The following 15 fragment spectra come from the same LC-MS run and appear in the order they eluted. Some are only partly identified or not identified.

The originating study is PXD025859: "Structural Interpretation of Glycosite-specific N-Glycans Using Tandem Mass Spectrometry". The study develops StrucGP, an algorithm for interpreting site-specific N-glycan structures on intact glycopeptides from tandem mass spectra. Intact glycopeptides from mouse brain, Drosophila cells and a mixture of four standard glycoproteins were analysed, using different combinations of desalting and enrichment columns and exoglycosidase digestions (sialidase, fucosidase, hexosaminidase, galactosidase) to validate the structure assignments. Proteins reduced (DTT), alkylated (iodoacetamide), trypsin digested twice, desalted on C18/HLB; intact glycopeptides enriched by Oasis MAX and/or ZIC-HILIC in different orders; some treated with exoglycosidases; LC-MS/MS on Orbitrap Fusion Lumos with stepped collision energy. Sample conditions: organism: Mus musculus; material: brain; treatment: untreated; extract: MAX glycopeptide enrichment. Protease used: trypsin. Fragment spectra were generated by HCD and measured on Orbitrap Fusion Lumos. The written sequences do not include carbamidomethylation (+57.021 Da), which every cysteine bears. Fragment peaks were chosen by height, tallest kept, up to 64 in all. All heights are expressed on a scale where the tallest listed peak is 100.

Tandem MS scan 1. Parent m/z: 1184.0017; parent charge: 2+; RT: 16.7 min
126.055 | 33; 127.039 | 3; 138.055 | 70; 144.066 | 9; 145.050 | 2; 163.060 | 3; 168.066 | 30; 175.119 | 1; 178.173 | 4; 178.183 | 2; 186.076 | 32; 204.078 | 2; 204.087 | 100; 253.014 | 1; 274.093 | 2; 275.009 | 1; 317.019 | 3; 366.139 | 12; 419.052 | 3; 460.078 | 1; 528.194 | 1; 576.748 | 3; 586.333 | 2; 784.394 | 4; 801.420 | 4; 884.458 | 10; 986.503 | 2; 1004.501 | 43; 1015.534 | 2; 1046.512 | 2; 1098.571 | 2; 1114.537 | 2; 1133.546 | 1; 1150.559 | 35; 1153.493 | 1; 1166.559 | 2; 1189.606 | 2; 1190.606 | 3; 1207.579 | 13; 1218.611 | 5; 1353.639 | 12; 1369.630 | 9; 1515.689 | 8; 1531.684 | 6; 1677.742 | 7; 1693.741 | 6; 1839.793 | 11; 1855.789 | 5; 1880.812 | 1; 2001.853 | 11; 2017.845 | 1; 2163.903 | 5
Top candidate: TN(HexNAc3Hex5Fuc1)GTGPVR [good, 90%]
Molecular formula: C92H155N15O56
Precursor mass error: +6.2 ppm
Protein match: Neural cell adhesion molecule L1 (L1cam, P11627)
Stretches of unproven order: T1-N2, G3-V7
Fragment assignments: ox HexNAc 204.09 | ox HexNAc fragment 138.06 | Y1 1004.50 | Y1+Fuc 1150.56 | ox HexNAc-H2O 186.08 | ox HexNAc-2H2O 168.07 | Y2 1207.58 | ox HexHexNAc 366.14 | Y2+Fuc 1353.64 | ox HexNAc fragment 144.07 | Y3 1369.63 | Y5 1693.74 | Y4 1531.68 | Y0 801.42 | y6 586.33 | ox Hex2HexNAc 528.19 | y1 175.12

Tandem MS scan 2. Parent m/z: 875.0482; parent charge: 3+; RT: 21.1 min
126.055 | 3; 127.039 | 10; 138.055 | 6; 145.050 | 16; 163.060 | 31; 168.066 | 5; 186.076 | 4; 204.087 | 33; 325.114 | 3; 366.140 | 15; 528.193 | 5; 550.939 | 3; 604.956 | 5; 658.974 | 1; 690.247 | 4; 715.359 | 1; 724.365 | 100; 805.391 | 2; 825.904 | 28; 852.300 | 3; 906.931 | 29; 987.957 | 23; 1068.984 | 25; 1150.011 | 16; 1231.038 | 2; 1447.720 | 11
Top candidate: unidentified

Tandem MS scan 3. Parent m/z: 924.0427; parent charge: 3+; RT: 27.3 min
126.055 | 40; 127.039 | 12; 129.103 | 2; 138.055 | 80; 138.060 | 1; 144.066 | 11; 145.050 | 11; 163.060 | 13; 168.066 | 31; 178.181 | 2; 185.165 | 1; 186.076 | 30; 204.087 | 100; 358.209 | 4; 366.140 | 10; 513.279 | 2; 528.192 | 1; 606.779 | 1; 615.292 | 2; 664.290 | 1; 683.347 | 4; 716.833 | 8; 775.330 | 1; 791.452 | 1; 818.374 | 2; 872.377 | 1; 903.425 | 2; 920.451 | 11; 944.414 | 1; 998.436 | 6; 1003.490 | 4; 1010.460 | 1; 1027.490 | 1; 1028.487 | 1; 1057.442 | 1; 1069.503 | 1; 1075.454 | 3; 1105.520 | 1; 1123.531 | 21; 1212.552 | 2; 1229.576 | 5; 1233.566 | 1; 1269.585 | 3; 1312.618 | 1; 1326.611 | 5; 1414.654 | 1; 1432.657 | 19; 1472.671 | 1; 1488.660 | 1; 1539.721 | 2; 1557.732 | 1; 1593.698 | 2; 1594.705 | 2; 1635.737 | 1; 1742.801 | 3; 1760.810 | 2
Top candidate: no reliable match

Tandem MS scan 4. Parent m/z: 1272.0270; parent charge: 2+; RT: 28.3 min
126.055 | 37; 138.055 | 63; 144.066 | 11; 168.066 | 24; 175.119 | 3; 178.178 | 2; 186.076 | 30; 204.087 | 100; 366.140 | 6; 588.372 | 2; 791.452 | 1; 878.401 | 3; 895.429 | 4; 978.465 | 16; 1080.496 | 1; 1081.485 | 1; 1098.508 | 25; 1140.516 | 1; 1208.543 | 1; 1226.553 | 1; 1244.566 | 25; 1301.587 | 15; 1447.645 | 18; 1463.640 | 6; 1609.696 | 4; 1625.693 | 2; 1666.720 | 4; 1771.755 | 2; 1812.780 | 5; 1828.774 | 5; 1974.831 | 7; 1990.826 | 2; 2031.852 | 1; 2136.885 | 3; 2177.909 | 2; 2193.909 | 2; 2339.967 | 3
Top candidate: none found

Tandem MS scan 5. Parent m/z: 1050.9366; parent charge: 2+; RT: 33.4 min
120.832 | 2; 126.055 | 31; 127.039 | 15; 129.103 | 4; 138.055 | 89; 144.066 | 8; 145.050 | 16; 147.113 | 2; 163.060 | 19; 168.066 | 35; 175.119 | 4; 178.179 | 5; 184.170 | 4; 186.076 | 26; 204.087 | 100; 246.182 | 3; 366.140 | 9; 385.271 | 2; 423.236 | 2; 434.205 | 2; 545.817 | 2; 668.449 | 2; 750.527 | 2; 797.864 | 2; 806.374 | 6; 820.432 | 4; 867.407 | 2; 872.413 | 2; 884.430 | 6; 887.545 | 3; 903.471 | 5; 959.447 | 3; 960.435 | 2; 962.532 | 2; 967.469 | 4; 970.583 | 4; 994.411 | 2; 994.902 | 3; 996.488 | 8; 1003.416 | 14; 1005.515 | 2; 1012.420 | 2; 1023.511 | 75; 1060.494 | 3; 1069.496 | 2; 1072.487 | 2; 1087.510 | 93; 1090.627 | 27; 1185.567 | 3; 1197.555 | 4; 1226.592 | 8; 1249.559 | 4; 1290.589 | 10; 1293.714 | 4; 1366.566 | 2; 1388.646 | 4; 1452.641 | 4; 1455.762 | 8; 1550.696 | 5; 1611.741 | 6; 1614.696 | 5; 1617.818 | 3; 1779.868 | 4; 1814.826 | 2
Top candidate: M(ox)SN(HexNAc2Hex5)ITFR [good, 90%]
Molecular formula: C83H137N13O47S
Precursor mass error: +6.5 ppm
Protein match: Prenylcysteine oxidase 1 (Pcyox1, Q9CQF9)
Stretches of unproven order: M1-I4, T5-F6
Fragment assignments: ox HexNAc 204.09 | Y1 1087.51 | ox HexNAc fragment 138.06 | ox HexNAc-2H2O 168.07 | ox HexNAc-H2O 186.08 | Y2 1290.59 | ox HexHexNAc 366.14 | ox HexNAc fragment 144.07 | Y0 884.43 | Y4 1614.70 | y1 175.12 | Y3 1452.64 | y3 423.24

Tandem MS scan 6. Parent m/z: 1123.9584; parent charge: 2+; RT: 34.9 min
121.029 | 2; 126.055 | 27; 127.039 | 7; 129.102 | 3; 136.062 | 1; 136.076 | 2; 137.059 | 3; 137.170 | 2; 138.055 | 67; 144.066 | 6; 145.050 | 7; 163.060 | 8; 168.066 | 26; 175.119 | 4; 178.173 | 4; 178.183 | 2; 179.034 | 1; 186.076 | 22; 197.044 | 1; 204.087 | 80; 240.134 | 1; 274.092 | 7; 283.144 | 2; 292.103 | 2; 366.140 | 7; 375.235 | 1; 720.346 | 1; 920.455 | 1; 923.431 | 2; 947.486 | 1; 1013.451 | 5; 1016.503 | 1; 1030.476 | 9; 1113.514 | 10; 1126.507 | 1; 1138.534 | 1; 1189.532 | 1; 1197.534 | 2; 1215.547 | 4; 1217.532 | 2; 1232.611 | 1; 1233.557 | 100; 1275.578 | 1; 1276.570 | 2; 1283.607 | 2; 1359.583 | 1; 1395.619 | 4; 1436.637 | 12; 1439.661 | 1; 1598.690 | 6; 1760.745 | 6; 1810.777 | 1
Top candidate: YFANCTVR with an N-glycan of about 1216 Da, composition not settled [good, 90%]
Fragment assignments: Y1 1233.56 | ox HexNAc 204.09 | ox HexNAc fragment 138.06 | ox HexNAc-2H2O 168.07 | ox HexNAc-H2O 186.08 | Y2 1436.64 | Y0 1030.48 | ox HexHexNAc 366.14 | Y4 1760.75 | ox HexNAc fragment 144.07 | Y3 1598.69 | y1 175.12 | a2 283.14 | imm. Y 136.08 | y6 720.35 | y3 375.24

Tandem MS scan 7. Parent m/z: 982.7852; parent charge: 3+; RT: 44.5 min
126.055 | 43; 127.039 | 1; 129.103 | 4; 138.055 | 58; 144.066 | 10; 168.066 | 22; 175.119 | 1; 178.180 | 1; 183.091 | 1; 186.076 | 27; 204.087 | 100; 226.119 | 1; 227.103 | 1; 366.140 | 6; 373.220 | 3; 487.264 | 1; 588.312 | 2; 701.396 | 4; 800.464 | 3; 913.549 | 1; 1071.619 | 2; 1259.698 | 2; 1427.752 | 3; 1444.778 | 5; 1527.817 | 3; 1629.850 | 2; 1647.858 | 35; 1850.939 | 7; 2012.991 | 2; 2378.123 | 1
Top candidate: AN(HexNAc5Hex3)STGTLVITNPTR [good, 90%]
Molecular formula: C118H200N24O62
Precursor mass error: +3.5 ppm
Protein match: Contactin-1 (Cntn1, P12960)
Stretches of unproven order: A1-N2, S3-T4, G5-T6, P12-T13
Fragment assignments: ox HexNAc 204.09 | ox HexNAc fragment 138.06 | Y1 1647.86 | ox HexNAc-H2O 186.08 | ox HexNAc-2H2O 168.07 | ox HexNAc fragment 144.07 | Y2 1850.94 | ox HexHexNAc 366.14 | Y0 1444.78 | y6 701.40 | y7 800.46 | y3 373.22 | y5 588.31 | Y3 2012.99 | y10 1071.62 | y12 1259.70 | y8 913.55 | y4 487.26 | y1 175.12

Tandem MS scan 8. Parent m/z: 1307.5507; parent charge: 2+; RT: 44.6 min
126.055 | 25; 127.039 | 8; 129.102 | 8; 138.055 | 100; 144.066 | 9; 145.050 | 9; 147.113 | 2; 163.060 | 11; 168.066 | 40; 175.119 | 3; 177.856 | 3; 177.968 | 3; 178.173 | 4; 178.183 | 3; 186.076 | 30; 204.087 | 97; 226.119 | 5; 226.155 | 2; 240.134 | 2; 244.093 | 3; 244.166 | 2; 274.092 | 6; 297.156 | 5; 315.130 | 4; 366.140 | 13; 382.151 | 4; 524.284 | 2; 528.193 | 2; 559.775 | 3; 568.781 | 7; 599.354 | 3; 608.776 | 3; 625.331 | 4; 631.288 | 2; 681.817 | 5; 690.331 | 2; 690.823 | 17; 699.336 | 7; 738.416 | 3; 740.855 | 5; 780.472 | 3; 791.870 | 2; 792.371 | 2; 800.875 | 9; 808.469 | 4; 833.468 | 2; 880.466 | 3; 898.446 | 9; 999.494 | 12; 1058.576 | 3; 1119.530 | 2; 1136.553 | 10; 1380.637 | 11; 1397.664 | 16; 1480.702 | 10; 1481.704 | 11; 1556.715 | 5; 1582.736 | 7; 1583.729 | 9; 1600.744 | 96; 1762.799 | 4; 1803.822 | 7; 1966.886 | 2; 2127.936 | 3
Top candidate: FNHTCLTFTTR, glycosylated (about 1216 Da of glycan, composition uncertain) [good, 90%]
Fragment assignments: ox HexNAc fragment 138.06 | ox HexNAc 204.09 | Y1 1600.74 | ox HexNAc-2H2O 168.07 | ox HexNAc-H2O 186.08 | Y0 1397.66 | ox HexHexNAc 366.14 | y8 999.49 | y9 1136.55 | y7 898.45 | ox HexNAc fragment 144.07 | Y1^2 800.88 | Y0^2 699.34 | Y2 1803.82 | y9^2 568.78 | y5 625.33 | b3-NH3 382.15 | y9-H2O^2 559.78 | Y4 2127.94 | y6 738.42 | y1 175.12 | y4 524.28 | y9-NH3 1119.53 | ox Hex2HexNAc 528.19

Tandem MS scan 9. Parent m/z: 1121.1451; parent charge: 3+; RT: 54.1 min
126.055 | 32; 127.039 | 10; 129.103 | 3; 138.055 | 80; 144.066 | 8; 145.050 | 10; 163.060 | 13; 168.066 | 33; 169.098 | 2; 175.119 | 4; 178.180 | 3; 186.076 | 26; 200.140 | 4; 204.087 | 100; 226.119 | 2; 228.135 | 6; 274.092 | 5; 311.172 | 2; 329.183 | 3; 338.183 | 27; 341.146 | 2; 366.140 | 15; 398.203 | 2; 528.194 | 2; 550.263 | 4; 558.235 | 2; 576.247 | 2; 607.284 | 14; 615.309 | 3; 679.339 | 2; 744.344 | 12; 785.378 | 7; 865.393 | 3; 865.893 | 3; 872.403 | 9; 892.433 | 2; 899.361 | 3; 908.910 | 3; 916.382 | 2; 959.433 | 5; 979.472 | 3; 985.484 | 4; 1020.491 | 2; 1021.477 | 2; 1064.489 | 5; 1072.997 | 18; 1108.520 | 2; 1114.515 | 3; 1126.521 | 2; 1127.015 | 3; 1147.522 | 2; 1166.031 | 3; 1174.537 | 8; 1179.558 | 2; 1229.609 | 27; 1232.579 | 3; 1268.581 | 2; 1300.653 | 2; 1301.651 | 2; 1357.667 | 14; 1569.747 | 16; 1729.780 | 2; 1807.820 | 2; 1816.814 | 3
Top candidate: NLTSCPDGAPFIQHGPDYR with an N-glycan of about 1216 Da, composition not settled [good, 90%]
Fragment assignments: ox HexNAc 204.09 | ox HexNAc fragment 138.06 | ox HexNAc-2H2O 168.07 | y10 1229.61 | y2 338.18 | ox HexNAc-H2O 186.08 | Y0^2 1073.00 | y14 1569.75 | ox HexHexNAc 366.14 | y12 1357.67 | y5 607.28 | y6 744.34 | y7 872.40 | ox HexNAc fragment 144.07 | Y1^2 1174.54 | y14^2 785.38 | b2 228.14 | y17^2 959.43 | y1 175.12 | a2 200.14 | y4 550.26 | y8 985.48 | y10^2 615.31 | b3 329.18 | y15^2 13C 865.89 | y16 1816.81 | y16^2 908.91 | b9-NH3 899.36 | y15^2 865.39 | int. AP 169.10 | y15 1729.78 | y11 13C 1301.65 | b3-H2O 311.17 | y12^2 679.34 | int. PDGA 341.15 | b9 916.38 | ox Hex2HexNAc 528.19 | b5 576.25 | y11 1300.65 | b17 1807.82 | b4-H2O 398.20 | b5-H2O 558.24 | int. GAP 226.12

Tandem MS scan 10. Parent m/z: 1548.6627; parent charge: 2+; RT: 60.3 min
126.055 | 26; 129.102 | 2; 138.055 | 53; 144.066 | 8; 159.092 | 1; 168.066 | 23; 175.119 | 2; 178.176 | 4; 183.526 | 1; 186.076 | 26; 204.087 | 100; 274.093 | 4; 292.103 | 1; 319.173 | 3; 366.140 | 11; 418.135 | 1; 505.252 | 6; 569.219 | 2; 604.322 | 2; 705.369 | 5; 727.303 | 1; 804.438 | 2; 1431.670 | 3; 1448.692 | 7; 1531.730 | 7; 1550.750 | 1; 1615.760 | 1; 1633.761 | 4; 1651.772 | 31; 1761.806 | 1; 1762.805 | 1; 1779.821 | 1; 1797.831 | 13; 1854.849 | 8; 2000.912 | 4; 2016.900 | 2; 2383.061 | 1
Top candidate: ETWNNVTVWGSR, glycosylated (about 1648 Da of glycan, composition uncertain) [good, 90%]
Fragment assignments: ox HexNAc 204.09 | ox HexNAc fragment 138.06 | Y1 1651.77 | ox HexNAc-H2O 186.08 | ox HexNAc-2H2O 168.07 | Y1+Fuc 1797.83 | ox HexHexNAc 366.14 | Y2 1854.85 | ox HexNAc fragment 144.07 | Y0 1448.69 | y4 505.25 | y6 705.37 | Y2+Fuc 2000.91 | y3 319.17 | y5 604.32 | y7 804.44 | y1 175.12 | Y3 2016.90 | imm. W 159.09 | b6-NH3 727.30

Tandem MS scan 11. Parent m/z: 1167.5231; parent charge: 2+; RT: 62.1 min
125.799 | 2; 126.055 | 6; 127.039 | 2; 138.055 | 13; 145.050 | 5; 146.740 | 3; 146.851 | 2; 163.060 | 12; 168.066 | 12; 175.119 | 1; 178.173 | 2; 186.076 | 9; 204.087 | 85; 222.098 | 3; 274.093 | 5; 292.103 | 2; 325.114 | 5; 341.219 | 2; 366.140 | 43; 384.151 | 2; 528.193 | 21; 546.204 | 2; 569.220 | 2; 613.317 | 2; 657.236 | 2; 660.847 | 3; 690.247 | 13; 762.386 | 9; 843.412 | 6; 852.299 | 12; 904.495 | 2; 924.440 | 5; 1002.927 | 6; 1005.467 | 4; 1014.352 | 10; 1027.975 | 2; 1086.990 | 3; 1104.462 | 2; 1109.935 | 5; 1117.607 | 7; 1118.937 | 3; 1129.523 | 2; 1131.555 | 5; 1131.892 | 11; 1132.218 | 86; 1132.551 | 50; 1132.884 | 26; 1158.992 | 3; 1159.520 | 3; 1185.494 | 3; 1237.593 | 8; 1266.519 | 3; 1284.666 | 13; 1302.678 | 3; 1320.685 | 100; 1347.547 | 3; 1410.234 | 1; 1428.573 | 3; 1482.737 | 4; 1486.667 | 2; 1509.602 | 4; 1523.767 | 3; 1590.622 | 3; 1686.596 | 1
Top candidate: NVTALLMEAR with an N-glycan of about 1216 Da, composition not settled [good, 90%]
Fragment assignments: Y1 1320.69 | ox HexNAc 204.09 | ox HexHexNAc 366.14 | ox Hex2HexNAc 528.19 | ox HexNAc fragment 138.06 | ox HexNAc-2H2O 168.07 | Y2^2 762.39 | ox HexNAc-H2O 186.08 | Y0 1117.61 | Y3^2 843.41 | Y4^2 924.44 | Y5^2 1005.47 | Y2 1523.77 | Y1^2 660.85 | y8 904.50 | y1 175.12

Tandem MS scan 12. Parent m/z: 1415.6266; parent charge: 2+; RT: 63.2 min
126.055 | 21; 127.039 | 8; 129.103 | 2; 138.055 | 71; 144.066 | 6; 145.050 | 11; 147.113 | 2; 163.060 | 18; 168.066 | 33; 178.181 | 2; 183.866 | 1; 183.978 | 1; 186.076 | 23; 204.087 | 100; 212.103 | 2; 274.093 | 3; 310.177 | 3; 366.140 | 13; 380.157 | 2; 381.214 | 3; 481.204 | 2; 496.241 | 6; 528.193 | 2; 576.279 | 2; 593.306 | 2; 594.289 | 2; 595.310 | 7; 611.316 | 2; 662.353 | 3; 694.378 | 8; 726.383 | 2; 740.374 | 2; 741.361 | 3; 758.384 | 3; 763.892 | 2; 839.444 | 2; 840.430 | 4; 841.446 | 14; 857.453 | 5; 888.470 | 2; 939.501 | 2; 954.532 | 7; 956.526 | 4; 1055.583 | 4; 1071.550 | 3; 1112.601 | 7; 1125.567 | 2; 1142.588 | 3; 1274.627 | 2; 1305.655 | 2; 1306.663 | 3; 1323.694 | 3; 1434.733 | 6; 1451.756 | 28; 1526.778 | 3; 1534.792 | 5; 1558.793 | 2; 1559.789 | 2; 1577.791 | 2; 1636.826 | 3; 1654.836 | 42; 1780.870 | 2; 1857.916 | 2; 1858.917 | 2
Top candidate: AGPN(HexNAc2Hex6)GTLFVVDAYK [good, 90%]
Molecular formula: C119H188N18O60
Precursor mass error: +6.1 ppm
Stretches of unproven order: A1-G2, P3-N4
Fragment assignments: ox HexNAc 204.09 | ox HexNAc fragment 138.06 | Y1 1654.84 | ox HexNAc-2H2O 168.07 | Y0 1451.76 | ox HexNAc-H2O 186.08 | y7 841.45 | ox HexHexNAc 366.14 | y6 694.38 | y5 595.31 | y8 954.53 | y10 1112.60 | ox HexNAc fragment 144.07 | y4 496.24 | b9 857.45 | b9-NH3 840.43 | b10 956.53 | y9 1055.58 | b8-NH3 741.36 | y12^2 662.35 | y3 381.21 | b8 758.38 | b11 1071.55 | b12 1142.59 | y12-NH3 1306.66 | y12 1323.69 | y2 310.18 | b9-H2O 839.44 | b7-NH3 594.29 | b7-H2O 593.31 | Y2 13C 1858.92 | b13 1305.66 | b7 611.32 | b10-NH3 939.50 | y1 147.11 | b8-H2O 740.37 | int. PN 212.10 | Y0^2 726.38 | b6-NH3 481.20 | ox Hex2HexNAc 528.19 | Y2 1857.92 | b5-NH3 380.16 | y1-H2O 129.10 | b12-NH3 1125.57

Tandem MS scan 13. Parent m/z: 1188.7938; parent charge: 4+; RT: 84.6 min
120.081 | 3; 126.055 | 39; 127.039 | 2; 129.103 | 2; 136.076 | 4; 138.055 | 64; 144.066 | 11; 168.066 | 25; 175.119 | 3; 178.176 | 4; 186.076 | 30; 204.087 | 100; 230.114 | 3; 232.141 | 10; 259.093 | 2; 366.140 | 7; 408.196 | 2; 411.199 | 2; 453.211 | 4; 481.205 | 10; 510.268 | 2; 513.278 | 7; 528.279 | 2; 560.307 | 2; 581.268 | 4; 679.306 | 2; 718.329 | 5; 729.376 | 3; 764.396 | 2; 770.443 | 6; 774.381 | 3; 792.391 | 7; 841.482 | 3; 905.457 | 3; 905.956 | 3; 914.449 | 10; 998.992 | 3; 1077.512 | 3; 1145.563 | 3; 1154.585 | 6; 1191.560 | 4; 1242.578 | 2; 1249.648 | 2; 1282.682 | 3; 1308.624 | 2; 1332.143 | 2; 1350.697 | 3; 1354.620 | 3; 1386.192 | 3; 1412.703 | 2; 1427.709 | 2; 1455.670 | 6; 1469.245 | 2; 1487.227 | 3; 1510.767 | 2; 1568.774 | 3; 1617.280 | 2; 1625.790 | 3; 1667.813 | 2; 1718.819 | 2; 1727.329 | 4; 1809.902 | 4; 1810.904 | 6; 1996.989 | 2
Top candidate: DDLHPTLPAGQYFLNITYNYPVHSFDGR plus an N-glycan near 1502 Da; its composition is open [good, 90%]
Fragment assignments: ox HexNAc 204.09 | ox HexNAc fragment 138.06 | ox HexNAc-H2O 186.08 | ox HexNAc-2H2O 168.07 | ox HexNAc fragment 144.07 | y8 914.45 | y2 232.14 | b4 481.21 | ox HexHexNAc 366.14 | b7 792.39 | y6 718.33 | a4 453.21 | Y1^2 1727.33 | imm. Y 136.08 | y5 581.27 | y10 1191.56 | y9 1077.51 | b7-H2O 774.38 | b14 1568.77 | imm. F 120.08 | y1 175.12 | y11 1354.62 | Y0^2 1625.79 | b11 1145.56 | a7 764.40 | y26^2 1510.77 | b6 679.31 | b12 1308.62

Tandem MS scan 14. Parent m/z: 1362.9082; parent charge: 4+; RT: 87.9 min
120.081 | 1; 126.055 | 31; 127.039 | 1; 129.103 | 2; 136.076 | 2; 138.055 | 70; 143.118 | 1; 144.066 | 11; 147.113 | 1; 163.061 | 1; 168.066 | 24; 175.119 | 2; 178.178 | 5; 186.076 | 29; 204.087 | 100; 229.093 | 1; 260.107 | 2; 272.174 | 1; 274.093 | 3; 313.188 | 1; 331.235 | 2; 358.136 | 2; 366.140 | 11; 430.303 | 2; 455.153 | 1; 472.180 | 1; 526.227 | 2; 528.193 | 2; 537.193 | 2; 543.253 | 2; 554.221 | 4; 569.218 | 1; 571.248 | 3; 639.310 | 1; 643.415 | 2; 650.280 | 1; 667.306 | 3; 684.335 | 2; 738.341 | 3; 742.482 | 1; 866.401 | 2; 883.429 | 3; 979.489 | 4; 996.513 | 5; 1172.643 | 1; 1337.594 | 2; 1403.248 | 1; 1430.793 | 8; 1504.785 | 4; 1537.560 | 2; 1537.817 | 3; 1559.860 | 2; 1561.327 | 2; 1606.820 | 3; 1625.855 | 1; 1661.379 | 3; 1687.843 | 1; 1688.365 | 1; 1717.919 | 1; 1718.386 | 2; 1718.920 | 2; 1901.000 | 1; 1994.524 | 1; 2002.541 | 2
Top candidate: NNEGGVIAQLPSDVTSFNQTGLKPGEEYIVNVVALK plus an N-glycan near 1648 Da; its composition is open [good, 90%]
Fragment assignments: ox HexNAc 204.09 | ox HexNAc fragment 138.06 | ox HexNAc-H2O 186.08 | ox HexNAc-2H2O 168.07 | ox HexHexNAc 366.14 | ox HexNAc fragment 144.07 | y13 1430.79 | b10 996.51 | b6-NH3 554.22 | b10-NH3 979.49 | b6 571.25 | b7-NH3 667.31 | b9 883.43 | b8-NH3 738.34 | a6 543.25 | b9-NH3 866.40 | imm. Y 136.08 | y6 643.42 | y1-H2O 129.10 | Y1^2 2002.54 | y4 430.30 | b7 684.34 | b3 358.14 | ox Hex2HexNAc 528.19 | y3 331.24 | y7 742.48 | Y0^2 1901.00 | b5-NH3 455.15 | b2 229.09 | b5 472.18 | y26^2 1403.25 | y1 147.11 | int. IAQ 313.19 | imm. F 120.08

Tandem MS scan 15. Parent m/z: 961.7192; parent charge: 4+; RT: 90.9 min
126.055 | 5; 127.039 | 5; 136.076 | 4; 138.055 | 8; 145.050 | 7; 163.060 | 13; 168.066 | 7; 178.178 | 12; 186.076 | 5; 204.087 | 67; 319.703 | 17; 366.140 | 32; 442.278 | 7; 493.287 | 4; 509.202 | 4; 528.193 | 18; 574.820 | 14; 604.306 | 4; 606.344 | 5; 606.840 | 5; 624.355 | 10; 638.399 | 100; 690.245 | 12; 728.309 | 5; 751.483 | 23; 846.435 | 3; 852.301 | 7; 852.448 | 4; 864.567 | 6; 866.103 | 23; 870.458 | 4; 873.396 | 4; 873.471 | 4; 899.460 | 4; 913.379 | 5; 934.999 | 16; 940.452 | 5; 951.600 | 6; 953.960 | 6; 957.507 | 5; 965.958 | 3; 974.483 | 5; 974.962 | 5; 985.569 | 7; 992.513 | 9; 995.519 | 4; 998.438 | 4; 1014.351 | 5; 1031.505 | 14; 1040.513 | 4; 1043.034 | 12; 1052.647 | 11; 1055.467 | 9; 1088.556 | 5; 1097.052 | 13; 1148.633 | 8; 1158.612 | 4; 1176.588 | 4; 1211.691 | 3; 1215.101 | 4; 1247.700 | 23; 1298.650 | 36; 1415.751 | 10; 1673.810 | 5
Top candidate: no peptide assigned